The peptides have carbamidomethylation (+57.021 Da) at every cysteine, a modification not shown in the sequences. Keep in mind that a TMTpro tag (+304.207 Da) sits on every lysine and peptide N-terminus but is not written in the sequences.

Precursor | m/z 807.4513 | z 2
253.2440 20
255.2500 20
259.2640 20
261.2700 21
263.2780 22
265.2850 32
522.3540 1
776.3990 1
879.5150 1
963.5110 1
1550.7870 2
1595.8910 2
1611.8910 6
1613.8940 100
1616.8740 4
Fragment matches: 522.3540 y2; 879.5150 y5; 963.5110 b6; 1613.8940 prec
Rank 1: SQSQLDEAK
Confidence: 85%
Other contenders: -
PTMs: only the fixed ones | Chemical formula: C56[13C]14H118N14[15N]4O24 | Mass error: -2.3 ppm | Matched intensity: 41% | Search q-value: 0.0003 | Observed mass: 1612.888 Da

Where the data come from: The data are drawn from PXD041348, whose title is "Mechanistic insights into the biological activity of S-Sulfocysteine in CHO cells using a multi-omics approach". Sampled organism(s): Cricetulus griseus. Recorded for this sample: run type: fraction series; strain: CHO-K1 GS; material: cells; extract: tryptic peptides, high pH reversed-phase fraction; fraction: fraction 2. The digesting enzyme was trypsin. Analysis was carried out on timsTOF Pro.